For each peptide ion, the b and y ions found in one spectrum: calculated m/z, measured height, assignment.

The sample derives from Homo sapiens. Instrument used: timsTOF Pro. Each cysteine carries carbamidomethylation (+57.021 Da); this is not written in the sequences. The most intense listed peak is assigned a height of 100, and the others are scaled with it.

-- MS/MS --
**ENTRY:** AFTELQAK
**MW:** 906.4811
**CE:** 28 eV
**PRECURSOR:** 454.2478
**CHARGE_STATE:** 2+
[346.208,66] [y3]
[459.293,100] [y4]
[588.335,68] [y5]
[689.383,100] [y6]
[836.451,38] [y7]

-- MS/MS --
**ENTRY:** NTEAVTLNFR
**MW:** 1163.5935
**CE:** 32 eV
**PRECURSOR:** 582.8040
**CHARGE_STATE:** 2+
[345.140,41] [b3]
[436.230,49] [y3]
[515.246,11] [b5]
[549.314,35] [y4]
[650.362,32] [y5]
[749.430,100] [y6]
[820.468,57] [y7]
[949.510,47] [y8]

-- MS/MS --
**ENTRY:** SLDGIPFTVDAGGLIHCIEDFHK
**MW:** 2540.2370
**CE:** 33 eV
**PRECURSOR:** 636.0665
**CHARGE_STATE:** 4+
[316.150,50] [b3]
[373.172,78] [b4]
[431.240,100] [y3]
[486.256,81] [b5]
[543.245,29] [y8(2+)]
[713.351,67] [y12(2+)]
[730.377,29] [b7]
[788.394,35] [y6]
[806.383,60] [y14(2+)]
[831.425,42] [b8]
[855.917,36] [y15(2+)]
[906.441,71] [y16(2+)]
[948.424,28] [y7]
[1085.483,52] [y8]
[1198.567,47] [y9]

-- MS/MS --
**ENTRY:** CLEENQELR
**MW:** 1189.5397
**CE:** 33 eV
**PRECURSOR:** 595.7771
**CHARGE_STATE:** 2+
[274.122,67] [b2]
[288.203,24] [y2]
[403.165,39] [b3]
[417.246,43] [y3]
[532.207,100] [b4]
[545.304,37] [y4]
[659.347,28] [y5]
[788.390,36] [y6]
[917.432,78] [y7]
[1030.516,27] [y8]

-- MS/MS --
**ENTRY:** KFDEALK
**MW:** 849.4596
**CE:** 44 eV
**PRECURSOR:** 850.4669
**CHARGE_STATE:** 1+
[331.234,40] [y3]
[391.198,53] [b3]
[460.277,33] [y4]
[520.240,34] [b4]
[591.277,100] [b5]
[704.361,22] [b6]

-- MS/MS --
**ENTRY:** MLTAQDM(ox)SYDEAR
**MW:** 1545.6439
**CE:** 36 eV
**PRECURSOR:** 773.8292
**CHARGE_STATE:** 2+
[246.156,64] [y2]
[346.180,100] [b3]
[375.199,50] [y3]
[653.289,91] [y5]
[660.302,57] [b6]
[740.321,62] [y6]
[887.356,46] [y7]
[1002.383,50] [y8]
[1130.442,28] [y9]
[1201.479,83] [y10]
[1302.527,55] [y11]

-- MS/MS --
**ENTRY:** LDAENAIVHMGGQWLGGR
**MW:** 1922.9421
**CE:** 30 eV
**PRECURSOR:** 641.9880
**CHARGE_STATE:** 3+
[289.162,56] [y3]
[300.155,52] [b3]
[402.246,36] [y4]
[429.198,69] [b4]
[481.237,32] [y9(2+)]
[543.241,46] [b5]
[549.767,100] [y10(2+)]
[588.325,52] [y5]
[599.301,51] [y11(2+)]
[614.278,27] [b6]
[655.843,57] [y12(2+)]
[691.362,56] [y13(2+)]
[748.383,59] [y14(2+)]
[773.405,45] [y7]
[812.904,51] [y15(2+)]
[818.401,54] [b15(2+)]
[830.427,58] [y8]
[848.423,91] [y16(2+)]
[905.936,40] [y17(2+)]
[961.467,45] [y9]
[1098.526,27] [y10]

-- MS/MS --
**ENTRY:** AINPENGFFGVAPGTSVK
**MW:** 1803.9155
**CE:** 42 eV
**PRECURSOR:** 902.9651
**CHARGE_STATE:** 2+
[299.171,27] [b3]
[333.213,38] [y3]
[525.267,25] [b5]
[588.335,100] [y6]
[639.310,37] [b6]
[659.372,27] [y7]
[696.331,43] [b7]
[758.441,26] [y8]
[815.462,27] [y9]
[843.400,32] [b8]
[962.531,33] [y10]
[1109.599,18] [y11]
[1146.558,34] [b11]
[1166.620,7] [y12]
[1217.595,21] [b12]
[1280.663,40] [y13]
[1409.706,21] [y14]

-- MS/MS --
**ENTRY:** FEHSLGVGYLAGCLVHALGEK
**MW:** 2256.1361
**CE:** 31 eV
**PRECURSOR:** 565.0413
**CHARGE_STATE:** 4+
[333.177,43] [y3]
[414.177,27] [b3]
[446.261,37] [y4]
[501.209,40] [b4]
[513.774,36] [y9(2+)]
[517.298,34] [y5]
[542.284,100] [y10(2+)]
[552.280,33] [b10(2+)]
[577.803,45] [y11(2+)]
[614.293,45] [b5]
[634.345,44] [y12(2+)]
[654.357,20] [y6]
[671.315,28] [b6]
[715.877,33] [y13(2+)]
[753.425,29] [y7]
[770.383,21] [b7]
[827.405,23] [b8]
[866.509,26] [y8]
[990.468,56] [b9]
[1026.540,19] [y9]
[1083.562,28] [y10]
[1154.599,39] [y11]

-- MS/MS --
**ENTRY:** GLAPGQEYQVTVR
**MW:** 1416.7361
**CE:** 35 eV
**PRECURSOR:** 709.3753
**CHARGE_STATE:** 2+
[242.150,33] [b3]
[274.187,44] [y2]
[375.235,75] [y3]
[474.303,34] [y4]
[602.362,100] [y5]
[765.425,80] [y6]
[894.468,78] [y7]
[944.447,42] [b9]
[1022.527,36] [y8]
[1079.548,87] [y9]
[1176.601,70] [y10]
[1247.638,28] [y11]

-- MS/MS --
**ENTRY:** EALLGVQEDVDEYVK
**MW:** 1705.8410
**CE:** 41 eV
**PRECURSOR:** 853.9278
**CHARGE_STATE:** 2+
[314.171,62] [b3]
[409.245,100] [y3]
[427.255,99] [b4]
[538.287,46] [y4]
[653.314,63] [y5]
[840.446,16] [b8]
[867.409,37] [y7]
[996.452,17] [y8]
[1124.511,34] [y9]
[1223.579,43] [y10]
[1280.600,57] [y11]
[1393.685,69] [y12]

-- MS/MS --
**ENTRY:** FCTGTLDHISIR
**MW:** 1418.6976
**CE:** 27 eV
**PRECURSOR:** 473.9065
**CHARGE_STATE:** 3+
[313.193,27] [y5(2+)]
[370.706,80] [y6(2+)]
[375.235,45] [y3]
[427.248,41] [y7(2+)]
[477.772,100] [y8(2+)]
[488.319,48] [y4]
[506.283,72] [y9(2+)]
[556.807,74] [y10(2+)]
[625.378,6] [y5]
[636.822,52] [y11(2+)]
[740.405,87] [y6]
[795.334,35] [b7]
[853.489,43] [y7]
[954.537,31] [y8]
[1011.558,57] [y9]
[1112.606,92] [y10]

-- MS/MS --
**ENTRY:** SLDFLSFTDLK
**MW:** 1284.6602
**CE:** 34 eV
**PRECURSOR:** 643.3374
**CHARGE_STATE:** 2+
[201.123,100] [b2]
[316.150,71] [b3]
[375.224,42] [y3]
[463.219,34] [b4]
[476.271,37] [y4]
[623.340,25] [y5]
[710.372,47] [y6]
[823.456,44] [y7]
[970.524,23] [y8]
[1085.551,12] [y9]